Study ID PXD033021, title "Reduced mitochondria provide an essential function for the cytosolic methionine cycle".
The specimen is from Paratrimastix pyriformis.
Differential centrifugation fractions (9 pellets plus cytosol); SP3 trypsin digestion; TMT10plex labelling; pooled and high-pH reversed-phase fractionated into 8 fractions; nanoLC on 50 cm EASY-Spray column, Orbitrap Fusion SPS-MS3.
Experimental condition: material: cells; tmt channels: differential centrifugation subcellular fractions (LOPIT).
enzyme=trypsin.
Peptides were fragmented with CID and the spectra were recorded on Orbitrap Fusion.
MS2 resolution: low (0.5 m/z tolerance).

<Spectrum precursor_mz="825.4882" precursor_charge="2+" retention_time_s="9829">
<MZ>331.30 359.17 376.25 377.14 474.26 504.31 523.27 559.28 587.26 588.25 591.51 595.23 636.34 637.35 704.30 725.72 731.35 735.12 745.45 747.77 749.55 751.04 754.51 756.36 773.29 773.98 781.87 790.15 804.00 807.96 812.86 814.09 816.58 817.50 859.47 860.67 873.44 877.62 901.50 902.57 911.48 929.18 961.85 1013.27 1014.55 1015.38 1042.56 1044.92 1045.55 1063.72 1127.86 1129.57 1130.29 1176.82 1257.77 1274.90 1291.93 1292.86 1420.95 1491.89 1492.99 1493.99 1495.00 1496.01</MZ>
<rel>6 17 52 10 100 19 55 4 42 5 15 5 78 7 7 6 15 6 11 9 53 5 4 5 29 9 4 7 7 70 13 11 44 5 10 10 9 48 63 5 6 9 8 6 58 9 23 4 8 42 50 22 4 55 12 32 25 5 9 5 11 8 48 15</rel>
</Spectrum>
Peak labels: y1 +K[TMT6plex] = 376.25, y2 +F = 523.27, y3 +L = 636.34, y4 +I = 749.55, y5 +Q = 877.62, y6 +W = 1063.72, y7 +L = 1176.82, y8 +D = 1291.93, b1 +[TMT6plex]-E = 359.17, b2 +D = 474.26, b3 +L = 587.26, b4 +W = 773.29, b5 +Q = 901.50, b6 +I = 1014.55, b7 +L = 1127.86, b8 +F = 1274.90, y5-NH3 = 860.67, b4-NH3 = 756.36, b8-NH3 = 1257.77, a1 = 331.30, a3 = 559.28, a4 = 745.45, a5 = 873.44, precursor-H2O++ = 816.58, y1 M+1 = 377.14, b3 M+1 = 588.25, y3 M+1 = 637.35, b5 M+1 = 902.57, b6 M+1 = 1015.38, y8 M+1 = 1292.86
Proposed sequence: [TMT6plex]-EDLWQILFK[TMT6plex] - 0.99
Modifications: a TMT 6/10/11-plex tag on the N-terminus and a TMT 6/10/11-plex tag on K9 | Elemental formula: C74[13C]8H126N14[15N]2O19 | Calculated monoisotopic mass: 1648.9594 Da | Precursor mass error: +1.5 ppm | Backbone bonds with an ion: 8 of 8 | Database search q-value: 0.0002 | Neutral mass: 1648.962 Da | Order taken from the database: none